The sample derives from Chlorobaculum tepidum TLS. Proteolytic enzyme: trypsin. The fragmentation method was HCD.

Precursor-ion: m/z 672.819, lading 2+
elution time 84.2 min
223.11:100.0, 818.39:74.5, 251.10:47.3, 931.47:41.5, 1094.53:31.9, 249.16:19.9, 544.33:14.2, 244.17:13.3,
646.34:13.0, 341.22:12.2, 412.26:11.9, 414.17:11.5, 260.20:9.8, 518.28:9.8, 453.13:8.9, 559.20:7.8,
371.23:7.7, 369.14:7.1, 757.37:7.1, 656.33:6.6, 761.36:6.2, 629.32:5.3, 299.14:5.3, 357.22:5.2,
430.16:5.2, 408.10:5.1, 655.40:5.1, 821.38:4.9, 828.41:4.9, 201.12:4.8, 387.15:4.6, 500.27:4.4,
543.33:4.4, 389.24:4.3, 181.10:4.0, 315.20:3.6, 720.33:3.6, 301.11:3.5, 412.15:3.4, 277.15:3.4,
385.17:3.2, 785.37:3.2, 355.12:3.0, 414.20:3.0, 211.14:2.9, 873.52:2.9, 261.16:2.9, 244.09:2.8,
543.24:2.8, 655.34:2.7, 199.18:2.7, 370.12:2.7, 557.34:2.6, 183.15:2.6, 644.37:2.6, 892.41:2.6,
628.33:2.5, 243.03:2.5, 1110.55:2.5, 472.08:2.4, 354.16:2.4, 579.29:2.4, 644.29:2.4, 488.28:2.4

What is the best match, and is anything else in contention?
SYYLGDQEELK (prob. 0.99)

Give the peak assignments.
223.11  a2
244.09  internal DQ
249.16  internal YL-CO
251.10  b2
260.20  y2
277.15  internal YL
301.11  internal GDQ
371.23  y3-H2O
387.15  internal QEE
389.24  y3
414.17  b3
414.20  internal LGDQ
430.16  internal GDQE
500.27  y4-H2O
518.28  y4
628.33  y5-H2O
646.34  y5
761.36  y6
818.39  y7
931.47  y8
1094.53  y9

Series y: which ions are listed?
y2, y3, y4, y5, y6, y7, y8 and y9.

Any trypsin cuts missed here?
No site was missed.

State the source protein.
2,3-bisphosphoglycerate-dependent phosphoglycerate mutase (gpmA, Q8KFC8), residues 225 to 235.

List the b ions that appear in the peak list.
b2 and b3.